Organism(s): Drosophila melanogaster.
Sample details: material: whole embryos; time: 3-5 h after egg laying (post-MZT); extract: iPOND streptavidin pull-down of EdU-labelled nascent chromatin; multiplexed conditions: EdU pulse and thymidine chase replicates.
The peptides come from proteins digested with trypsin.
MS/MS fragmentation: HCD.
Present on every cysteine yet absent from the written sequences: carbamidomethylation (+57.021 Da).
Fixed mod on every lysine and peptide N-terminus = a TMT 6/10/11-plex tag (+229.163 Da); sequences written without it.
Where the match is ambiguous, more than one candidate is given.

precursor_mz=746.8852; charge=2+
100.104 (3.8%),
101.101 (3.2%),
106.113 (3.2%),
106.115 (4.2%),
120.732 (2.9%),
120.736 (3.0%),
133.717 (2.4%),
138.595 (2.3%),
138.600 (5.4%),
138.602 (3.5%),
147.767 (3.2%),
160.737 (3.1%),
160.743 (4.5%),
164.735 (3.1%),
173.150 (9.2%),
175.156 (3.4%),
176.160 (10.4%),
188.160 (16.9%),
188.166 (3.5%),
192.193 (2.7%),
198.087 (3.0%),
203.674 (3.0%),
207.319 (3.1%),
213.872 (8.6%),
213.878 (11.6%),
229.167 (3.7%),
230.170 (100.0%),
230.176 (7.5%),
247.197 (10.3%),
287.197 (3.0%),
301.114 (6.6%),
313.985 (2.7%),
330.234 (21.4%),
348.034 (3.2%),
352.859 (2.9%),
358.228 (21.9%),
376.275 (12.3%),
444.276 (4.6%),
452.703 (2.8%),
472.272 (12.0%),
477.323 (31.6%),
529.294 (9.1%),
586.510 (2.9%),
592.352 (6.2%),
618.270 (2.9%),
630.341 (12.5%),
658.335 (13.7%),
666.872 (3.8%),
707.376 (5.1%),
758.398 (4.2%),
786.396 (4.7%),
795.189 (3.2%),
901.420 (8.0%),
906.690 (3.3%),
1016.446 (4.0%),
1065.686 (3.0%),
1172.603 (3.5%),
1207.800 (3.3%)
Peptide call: QNGEQDDTK
Estimated confidence: confident
Could also be: none
PTMs: only the fixed ones; Chemical formula: C55[13C]8H103N15[15N]2O24; Precursor mass error: -0.8 ppm; Explained intensity: 60%; Backbone bonds with an ion: 8 of 8; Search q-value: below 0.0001; Neutral mass: 1491.756 Da; Order not shown by the fragments: none
Marked peaks:
100.104 (3.8%) [unassigned],
101.101 (3.2%) [unassigned],
106.113 (3.2%) [unassigned],
106.115 (4.2%) [unassigned],
120.732 (2.9%) [unassigned],
120.736 (3.0%) [unassigned],
133.717 (2.4%) [unassigned],
138.595 (2.3%) [unassigned],
138.600 (5.4%) [unassigned],
138.602 (3.5%) [unassigned],
147.767 (3.2%) [unassigned],
160.737 (3.1%) [unassigned],
160.743 (4.5%) [unassigned],
164.735 (3.1%) [unassigned],
173.150 (9.2%) [unassigned],
175.156 (3.4%) [unassigned],
176.160 (10.4%) [unassigned],
188.160 (16.9%) [unassigned],
188.166 (3.5%) [unassigned],
192.193 (2.7%) [unassigned],
198.087 (3.0%) [unassigned],
203.674 (3.0%) [unassigned],
207.319 (3.1%) [unassigned],
213.872 (8.6%) [unassigned],
213.878 (11.6%) [unassigned],
229.167 (3.7%) [unassigned],
230.170 (100.0%) [whole tag],
230.176 (7.5%) [unassigned],
247.197 (10.3%) [unassigned],
287.197 (3.0%) [unassigned],
301.114 (6.6%) [internal-NGE],
313.985 (2.7%) [unassigned],
330.234 (21.4%) [a1],
348.034 (3.2%) [unassigned],
352.859 (2.9%) [unassigned],
358.228 (21.9%) [b1],
376.275 (12.3%) [y1],
444.276 (4.6%) [a2],
452.703 (2.8%) [unassigned],
472.272 (12.0%) [b2],
477.323 (31.6%) [y2],
529.294 (9.1%) [b3],
586.510 (2.9%) [unassigned],
592.352 (6.2%) [y3],
618.270 (2.9%) [unassigned],
630.341 (12.5%) [a4],
658.335 (13.7%) [b4],
666.872 (3.8%) [unassigned],
707.376 (5.1%) [y4],
758.398 (4.2%) [a5],
786.396 (4.7%) [b5],
795.189 (3.2%) [unassigned],
901.420 (8.0%) [b6],
906.690 (3.3%) [unassigned],
1016.446 (4.0%) [b7],
1065.686 (3.0%) [unassigned],
1172.603 (3.5%) [unassigned],
1207.800 (3.3%) [unassigned]